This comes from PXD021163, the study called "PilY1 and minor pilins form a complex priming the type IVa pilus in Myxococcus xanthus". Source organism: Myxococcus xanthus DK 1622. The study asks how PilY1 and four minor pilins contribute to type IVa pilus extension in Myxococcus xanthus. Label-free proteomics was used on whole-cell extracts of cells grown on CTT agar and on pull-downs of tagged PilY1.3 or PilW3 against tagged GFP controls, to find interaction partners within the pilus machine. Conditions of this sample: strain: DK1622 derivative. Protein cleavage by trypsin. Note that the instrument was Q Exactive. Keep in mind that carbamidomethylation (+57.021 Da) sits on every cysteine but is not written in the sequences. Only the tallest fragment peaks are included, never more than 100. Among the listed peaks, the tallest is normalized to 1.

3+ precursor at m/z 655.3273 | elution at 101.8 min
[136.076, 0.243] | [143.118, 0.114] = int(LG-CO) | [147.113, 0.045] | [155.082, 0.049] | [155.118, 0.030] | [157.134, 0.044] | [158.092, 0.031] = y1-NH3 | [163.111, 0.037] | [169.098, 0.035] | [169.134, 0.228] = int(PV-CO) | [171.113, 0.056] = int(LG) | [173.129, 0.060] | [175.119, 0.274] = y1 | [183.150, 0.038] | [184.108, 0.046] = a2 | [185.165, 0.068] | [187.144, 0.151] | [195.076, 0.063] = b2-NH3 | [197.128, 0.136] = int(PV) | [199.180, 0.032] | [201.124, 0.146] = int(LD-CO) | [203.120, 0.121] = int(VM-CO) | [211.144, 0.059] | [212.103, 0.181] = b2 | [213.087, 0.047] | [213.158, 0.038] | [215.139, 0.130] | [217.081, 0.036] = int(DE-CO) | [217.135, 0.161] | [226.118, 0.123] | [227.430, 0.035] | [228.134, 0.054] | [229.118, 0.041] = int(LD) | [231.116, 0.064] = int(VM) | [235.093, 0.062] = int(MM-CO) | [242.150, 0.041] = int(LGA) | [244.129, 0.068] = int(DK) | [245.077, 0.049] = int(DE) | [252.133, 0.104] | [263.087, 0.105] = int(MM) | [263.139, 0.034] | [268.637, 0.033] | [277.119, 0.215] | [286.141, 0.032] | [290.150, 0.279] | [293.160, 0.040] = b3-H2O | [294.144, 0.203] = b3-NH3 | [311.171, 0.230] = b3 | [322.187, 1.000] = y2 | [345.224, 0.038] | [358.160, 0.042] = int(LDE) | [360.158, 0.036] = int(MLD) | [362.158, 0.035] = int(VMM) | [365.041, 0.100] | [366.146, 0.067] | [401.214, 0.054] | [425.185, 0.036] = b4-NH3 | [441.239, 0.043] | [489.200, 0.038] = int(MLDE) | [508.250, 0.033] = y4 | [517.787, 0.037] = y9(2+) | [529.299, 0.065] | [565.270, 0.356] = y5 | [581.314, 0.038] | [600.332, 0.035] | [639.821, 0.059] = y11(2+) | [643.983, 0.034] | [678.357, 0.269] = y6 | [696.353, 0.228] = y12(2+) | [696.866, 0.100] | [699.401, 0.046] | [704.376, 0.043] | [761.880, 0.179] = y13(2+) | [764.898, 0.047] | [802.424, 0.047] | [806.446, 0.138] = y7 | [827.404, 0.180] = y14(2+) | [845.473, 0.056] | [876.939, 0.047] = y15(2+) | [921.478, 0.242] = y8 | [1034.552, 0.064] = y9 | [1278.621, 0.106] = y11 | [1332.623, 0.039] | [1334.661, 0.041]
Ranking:
1) NPVMMLDEIDKLGADFR [0.99]
Mods: none; Chemical formula: C85H138N22O27S2; Monoisotopic mass: 1962.9543 Da; Share of listed intensity explained: 64%; Bond coverage: 13 of 16; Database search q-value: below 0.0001